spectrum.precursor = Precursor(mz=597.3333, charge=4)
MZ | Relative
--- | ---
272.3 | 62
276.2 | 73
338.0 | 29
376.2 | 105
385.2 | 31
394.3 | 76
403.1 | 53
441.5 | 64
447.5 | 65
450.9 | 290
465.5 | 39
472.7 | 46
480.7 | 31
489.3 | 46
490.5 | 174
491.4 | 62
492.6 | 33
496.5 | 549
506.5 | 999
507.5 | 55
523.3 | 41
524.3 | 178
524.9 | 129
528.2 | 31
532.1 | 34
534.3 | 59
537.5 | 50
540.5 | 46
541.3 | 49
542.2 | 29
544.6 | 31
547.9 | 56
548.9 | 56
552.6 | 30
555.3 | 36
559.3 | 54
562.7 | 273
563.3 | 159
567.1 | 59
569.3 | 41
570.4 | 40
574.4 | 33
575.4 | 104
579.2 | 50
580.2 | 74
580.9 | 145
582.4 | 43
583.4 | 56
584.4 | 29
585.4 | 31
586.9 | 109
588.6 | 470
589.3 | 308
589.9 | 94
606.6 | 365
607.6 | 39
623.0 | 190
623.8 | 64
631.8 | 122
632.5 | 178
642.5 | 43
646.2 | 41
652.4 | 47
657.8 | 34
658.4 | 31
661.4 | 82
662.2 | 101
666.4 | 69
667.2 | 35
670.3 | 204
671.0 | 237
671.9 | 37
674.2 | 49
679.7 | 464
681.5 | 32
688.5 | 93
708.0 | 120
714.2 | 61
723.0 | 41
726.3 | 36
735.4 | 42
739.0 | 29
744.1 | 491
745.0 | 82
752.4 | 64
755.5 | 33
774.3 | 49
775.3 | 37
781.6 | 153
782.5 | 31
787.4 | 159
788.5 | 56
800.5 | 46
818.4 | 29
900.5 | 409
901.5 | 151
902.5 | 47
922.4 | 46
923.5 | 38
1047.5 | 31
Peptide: [+229.1629]-SLEDLIFQSLPENASHK[+229.1629]
Match probability: 99%
Close rivals: none in contention
Chemical formula: C101[13C]8H174N24[15N]2O33
Precursor error: +4.0 ppm
Share of listed intensity explained: 54%
Bonds covered: 9 of 16
Protein match: Arginyl-tRNA--protein transferase 1 (Ate1, Q9Z2A5)
Position in protein: 251-267
Organism: Mus musculus
Neutral mass: 2385.304 Da
Peaks accounted for: {"376.2": "y1", "450.9": "b6++", "496.5": "y11+++", "506.5": "y7++", "524.3": "b7++", "559.3": "b3", "562.7": "y8++", "588.6": "b8++", "606.6": "y9++", "623.0": "b9-H2O++", "631.8": "b9++", "661.4": "y10-H2O++", "670.3": "y10++", "674.2": "b4", "679.7": "b10-H2O++", "688.5": "b10++", "744.1": "y11++", "787.4": "b5", "788.5": "b5 iso1", "900.5": "b6", "901.5": "b6 iso1", "1047.5": "b7"}

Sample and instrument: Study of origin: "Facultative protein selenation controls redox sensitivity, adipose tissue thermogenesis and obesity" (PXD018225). Source organism: Mus musculus. Protease: trypsin. Precursors were fragmented using CID; instrument: LTQ Orbitrap Velos. Fragment m/z values are accurate only to about 0.5.